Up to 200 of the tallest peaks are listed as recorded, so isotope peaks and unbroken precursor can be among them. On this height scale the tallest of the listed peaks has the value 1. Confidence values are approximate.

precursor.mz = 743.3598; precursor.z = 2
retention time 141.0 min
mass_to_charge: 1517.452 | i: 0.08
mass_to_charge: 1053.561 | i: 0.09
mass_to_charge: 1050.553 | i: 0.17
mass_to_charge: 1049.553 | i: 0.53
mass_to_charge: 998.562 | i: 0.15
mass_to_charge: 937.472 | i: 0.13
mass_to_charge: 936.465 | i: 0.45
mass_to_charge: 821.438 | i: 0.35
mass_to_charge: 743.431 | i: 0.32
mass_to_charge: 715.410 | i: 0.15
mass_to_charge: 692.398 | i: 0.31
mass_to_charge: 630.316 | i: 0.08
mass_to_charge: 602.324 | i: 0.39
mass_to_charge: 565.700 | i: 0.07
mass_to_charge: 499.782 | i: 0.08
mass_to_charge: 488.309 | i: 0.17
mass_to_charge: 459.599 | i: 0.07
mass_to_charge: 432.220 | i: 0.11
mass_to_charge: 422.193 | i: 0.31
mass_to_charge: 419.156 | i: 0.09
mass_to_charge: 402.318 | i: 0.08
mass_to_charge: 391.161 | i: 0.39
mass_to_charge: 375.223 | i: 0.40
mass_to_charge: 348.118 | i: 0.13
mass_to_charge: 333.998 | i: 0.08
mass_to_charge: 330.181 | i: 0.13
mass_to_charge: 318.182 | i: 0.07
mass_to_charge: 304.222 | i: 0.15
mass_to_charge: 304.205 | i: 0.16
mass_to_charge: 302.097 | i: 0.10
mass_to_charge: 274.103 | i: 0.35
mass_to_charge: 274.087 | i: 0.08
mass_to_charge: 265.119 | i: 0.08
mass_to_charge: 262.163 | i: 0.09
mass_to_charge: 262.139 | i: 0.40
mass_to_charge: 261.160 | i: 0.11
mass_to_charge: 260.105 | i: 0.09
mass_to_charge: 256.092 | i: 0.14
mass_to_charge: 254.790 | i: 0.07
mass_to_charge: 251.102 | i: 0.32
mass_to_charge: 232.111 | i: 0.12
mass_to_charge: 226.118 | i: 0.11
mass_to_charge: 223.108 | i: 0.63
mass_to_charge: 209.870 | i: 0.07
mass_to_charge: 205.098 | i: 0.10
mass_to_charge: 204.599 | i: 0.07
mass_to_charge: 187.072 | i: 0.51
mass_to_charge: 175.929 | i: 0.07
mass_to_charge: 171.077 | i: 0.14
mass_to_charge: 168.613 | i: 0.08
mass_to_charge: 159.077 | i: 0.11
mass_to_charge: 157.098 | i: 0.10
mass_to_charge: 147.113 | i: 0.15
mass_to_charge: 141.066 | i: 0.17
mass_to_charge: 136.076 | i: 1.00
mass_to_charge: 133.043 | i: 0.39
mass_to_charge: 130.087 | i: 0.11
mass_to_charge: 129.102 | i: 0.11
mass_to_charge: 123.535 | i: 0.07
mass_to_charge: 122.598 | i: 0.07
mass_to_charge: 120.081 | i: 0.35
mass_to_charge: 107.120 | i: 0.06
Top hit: ADSYLDEGFLLDK
Confidence in the match: 99%
Modifications: none | Formula: C67H100N14O24 | Calculated mass: 1484.7035 Da | Error: +1.0 ppm | Intensity explained: 59% | Bond coverage: 10 of 12 | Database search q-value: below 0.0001 | Protein: T-complex protein 1 subunit beta (CCT2, P78371) | Measured neutral mass: 1484.705 Da | Order not shown by the fragments: A1-D2, G8-F9
Peak identities: Y immonium at 136.076; internal SY-CO at 223.108; y9 at 1049.553; b2 at 187.072; y8 at 936.465; y3 at 375.223; y2 at 262.139; b3 at 274.103; F immonium at 120.081; y7 at 821.438; internal SY at 251.102; y6 at 692.398; y9 M+1 at 1050.553; y4 at 488.309; y1 at 147.113; b3-H2O at 256.092; y8 M+1 at 937.472; y1-NH3 at 130.087; a2 at 159.077; internal FL at 261.160; y1-H2O at 129.102; internal GF at 205.098; internal DEG at 302.097; b4-H2O at 419.156; internal GFL at 318.182

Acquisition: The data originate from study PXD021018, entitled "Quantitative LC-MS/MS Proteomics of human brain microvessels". The sample under study is from Homo sapiens. Recorded for this sample: material: brain microvessels; extract: tryptic peptides (FASP). The proteins underwent trypsin digestion. These are HCD spectra acquired on Q Exactive HF.